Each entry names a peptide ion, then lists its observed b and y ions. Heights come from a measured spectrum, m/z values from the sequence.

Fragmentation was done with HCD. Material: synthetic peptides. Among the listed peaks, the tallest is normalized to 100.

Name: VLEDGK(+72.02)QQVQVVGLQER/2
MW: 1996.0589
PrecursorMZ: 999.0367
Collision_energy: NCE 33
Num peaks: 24
175.12 24 y1
213.16 21 b2
304.16 10 y2
342.20 4 b3
432.22 30 y3
457.23 6 b4
514.25 4 b5
545.30 10 y4
602.33 100 y5
701.39 70 y6
714.37 9 b6
800.46 41 y7
842.43 8 b7
928.52 77 y8
970.48 11 b8
1027.59 55 y9
1069.55 8 b9
1155.65 63 y10
1197.61 3 b10
1283.71 64 y11
1483.82 7 y12
1540.84 13 y13
1655.87 10 y14
1784.91 4 y15

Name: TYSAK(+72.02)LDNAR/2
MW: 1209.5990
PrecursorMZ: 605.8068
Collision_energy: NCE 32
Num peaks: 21
175.12 9 y1
246.16 4 y2
265.12 32 b2
312.16 1 b5++
352.15 8 b3
360.20 22 y3
394.72 11 y6++
423.19 2 b4
430.24 4 y7++
473.75 2 y8++
475.23 23 y4
555.28 3 y9++
588.31 51 y5
623.30 1 b5
736.39 1 b6
788.43 30 y6
851.41 1 b7
859.46 28 y7
946.50 100 y8
965.46 1 b8
1109.56 2 y9

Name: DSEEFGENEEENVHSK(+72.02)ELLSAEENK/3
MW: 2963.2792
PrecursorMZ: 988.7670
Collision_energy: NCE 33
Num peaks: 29
147.11 21 y1
203.07 60 b2
261.16 85 y2
332.11 60 b3
390.20 37 y3
461.15 80 b4
519.24 37 y4
590.28 43 y5
608.22 13 b5
665.24 12 b6
677.31 100 y6
728.87 28 y12++
790.39 45 y7
835.42 16 y14++
899.94 22 y15++
903.48 40 y8
964.47 24 y16++
1028.99 17 y17++
1032.52 36 y9
1086.01 44 y18++
1150.53 20 y19++
1179.04 60 y20++
1232.64 31 y10
1252.57 25 y21++
1317.10 10 y22++
1319.67 69 y11
1381.62 11 y23++
1456.73 58 y12
1669.84 10 y14